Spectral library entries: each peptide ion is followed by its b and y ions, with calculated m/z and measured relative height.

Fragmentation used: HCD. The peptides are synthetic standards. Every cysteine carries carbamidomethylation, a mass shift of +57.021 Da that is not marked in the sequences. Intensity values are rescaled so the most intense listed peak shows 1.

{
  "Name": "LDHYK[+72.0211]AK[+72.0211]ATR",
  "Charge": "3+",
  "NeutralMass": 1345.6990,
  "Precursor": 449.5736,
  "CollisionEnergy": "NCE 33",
  "peaks": {"174.106": [0.005, "y3^2+"], "175.119": [0.345, "y1"], "229.118": [0.027, "b2"], "274.164": [0.091, "y4^2+"], "276.167": [0.259, "y2"], "309.682": [0.015, "y5^2+"], "347.204": [1.000, "y3"], "365.182": [0.028, "b5^2+"], "366.177": [0.418, "b3"], "409.740": [0.011, "y6^2+"], "491.272": [0.010, "y7^2+"], "529.241": [0.217, "b4"], "547.320": [0.596, "y4"], "559.801": [0.065, "y8^2+"], "617.315": [0.101, "y9^2+"], "618.357": [0.481, "y5"], "729.357": [0.242, "b5"], "800.394": [0.180, "b6"], "818.473": [0.136, "y6"], "981.536": [0.251, "y7"], "1000.510": [0.007, "b7"]}
}

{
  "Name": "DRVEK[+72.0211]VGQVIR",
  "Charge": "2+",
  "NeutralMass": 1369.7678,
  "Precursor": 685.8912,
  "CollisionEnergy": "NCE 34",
  "peaks": {"175.119": [0.417, "y1"], "272.135": [0.082, "b2"], "288.203": [0.051, "y2"], "350.685": [0.023, "b5^2+"], "371.204": [0.012, "b3"], "387.271": [0.023, "y3"], "400.219": [0.034, "b6^2+"], "428.730": [0.023, "b7^2+"], "492.759": [0.036, "b8^2+"], "500.246": [0.117, "b4"], "515.330": [0.017, "y4"], "542.293": [0.015, "b9^2+"], "572.352": [0.179, "y5"], "628.378": [1.000, "y10^2+"], "671.420": [0.150, "y6"], "700.362": [0.128, "b5"], "799.431": [0.076, "b6"], "856.452": [0.063, "b7"], "871.536": [0.193, "y7"], "984.511": [0.133, "b8"], "1000.579": [0.165, "y8"], "1083.579": [0.141, "b9"], "1099.647": [0.201, "y9"], "1196.663": [0.148, "b10"]}
}

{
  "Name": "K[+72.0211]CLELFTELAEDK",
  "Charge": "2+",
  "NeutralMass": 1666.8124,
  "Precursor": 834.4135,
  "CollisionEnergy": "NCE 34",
  "peaks": {"147.113": [0.258, "y1"], "262.140": [0.607, "y2"], "391.182": [0.330, "y3"], "462.219": [0.839, "y4"], "474.238": [0.020, "b3"], "533.277": [0.025, "y9^2+"], "575.304": [0.670, "y5"], "603.807": [0.670, "b9^2+"], "704.346": [0.376, "y6"], "805.394": [0.740, "y7"], "952.462": [0.982, "y8"], "1065.546": [0.826, "y9"], "1194.589": [0.759, "y10"], "1307.673": [1.000, "y11"]}
}

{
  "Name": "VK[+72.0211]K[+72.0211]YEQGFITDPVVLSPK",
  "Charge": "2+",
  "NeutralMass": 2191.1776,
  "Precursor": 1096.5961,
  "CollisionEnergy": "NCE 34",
  "peaks": {"147.113": [0.224, "y1"], "244.166": [0.446, "y2"], "300.192": [0.752, "b2"], "331.198": [0.404, "y3"], "444.282": [0.291, "y4"], "500.308": [0.807, "b3"], "543.350": [0.241, "y5"], "663.371": [0.101, "b4"], "739.471": [1.000, "y7"], "854.498": [0.150, "y8"], "955.546": [0.283, "y9"], "1068.630": [0.294, "y10"], "1215.698": [0.162, "y11"], "1272.720": [0.452, "y12"], "1400.778": [0.179, "y13"], "1529.821": [0.124, "y14"], "1692.884": [0.110, "y15"]}
}

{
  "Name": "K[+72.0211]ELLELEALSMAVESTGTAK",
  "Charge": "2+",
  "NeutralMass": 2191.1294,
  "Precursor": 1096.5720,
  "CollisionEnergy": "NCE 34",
  "peaks": {"147.113": [0.042, "y1"], "218.150": [0.067, "y2"], "319.198": [0.056, "y3"], "330.166": [0.818, "b2"], "376.219": [0.166, "y4"], "443.250": [1.000, "b3"], "477.267": [0.160, "y5"], "556.334": [0.098, "b4"], "564.299": [0.344, "y6"], "685.377": [0.089, "b5"], "693.341": [0.252, "y7"], "792.410": [0.181, "y8"], "798.461": [0.024, "b6"], "863.447": [0.190, "y9"], "927.503": [0.023, "b7"], "994.487": [0.153, "y10"], "998.540": [0.027, "b8"], "1081.519": [0.334, "y11"], "1194.604": [0.149, "y12"], "1265.641": [0.196, "y13"], "1394.683": [0.168, "y14"], "1507.767": [0.141, "y15"], "1636.810": [0.108, "y16"], "1749.894": [0.032, "y17"]}
}